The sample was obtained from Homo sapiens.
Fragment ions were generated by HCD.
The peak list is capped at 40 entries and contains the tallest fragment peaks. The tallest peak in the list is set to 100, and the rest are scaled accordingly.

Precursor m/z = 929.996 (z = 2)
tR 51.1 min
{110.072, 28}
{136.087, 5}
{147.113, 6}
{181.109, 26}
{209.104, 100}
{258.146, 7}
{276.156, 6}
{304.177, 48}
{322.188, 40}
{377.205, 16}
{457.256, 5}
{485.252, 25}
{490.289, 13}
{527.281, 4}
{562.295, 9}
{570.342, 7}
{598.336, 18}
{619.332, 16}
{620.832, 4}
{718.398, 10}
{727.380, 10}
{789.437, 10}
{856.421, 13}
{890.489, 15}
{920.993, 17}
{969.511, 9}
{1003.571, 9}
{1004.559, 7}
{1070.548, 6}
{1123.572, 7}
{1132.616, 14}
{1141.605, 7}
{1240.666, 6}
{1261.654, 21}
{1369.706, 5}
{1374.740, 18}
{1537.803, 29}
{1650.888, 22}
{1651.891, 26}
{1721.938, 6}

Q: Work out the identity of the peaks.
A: Imm-H at 110.072, y(1) at 147.113, a(2) at 181.109, b(2) at 209.104, y(2)-18 at 258.146, y(2) at 276.156, b(3)-18 at 304.177, b(3) at 322.188, y(3) at 377.205, a(4) at 457.256, b(4) at 485.252, y(4) at 490.289, b(10)-18(2+) at 562.295, a(5) at 570.342, b(5) at 598.336, y(5) at 619.332, b(11)(2+) at 620.832, y(6) at 718.398, b(6) at 727.380, y(7) at 789.437, b(7) at 856.421, y(8) at 890.489, precursor-18(2+) at 920.993, b(8) at 969.511, y(9) at 1003.571, b(9) at 1070.548, b(10)-18 at 1123.572, y(10) at 1132.616, b(11) at 1240.666, y(11) at 1261.654, b(12) at 1369.706, y(12) at 1374.740, y(13) at 1537.803, y(14) at 1650.888, y(14) 13C at 1651.891, y(15) at 1721.938

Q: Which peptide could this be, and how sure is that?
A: HAIYLEELTAVELTEK [0.99]

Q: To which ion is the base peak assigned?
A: m/z 209.104 is b(2): the first 2 residues (HA), charge 1+.

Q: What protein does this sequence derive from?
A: Alpha-globin transcription factor CP2 (TFCP2, Q12800), residues 428 to 443.

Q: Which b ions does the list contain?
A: b2, b3, b4, b5, b6, b7, b8, b9, b11 and b12.

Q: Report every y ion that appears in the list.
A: y1, y2, y3, y4, y5, y6, y7, y8, y9, y10, y11, y12, y13, y14 and y15.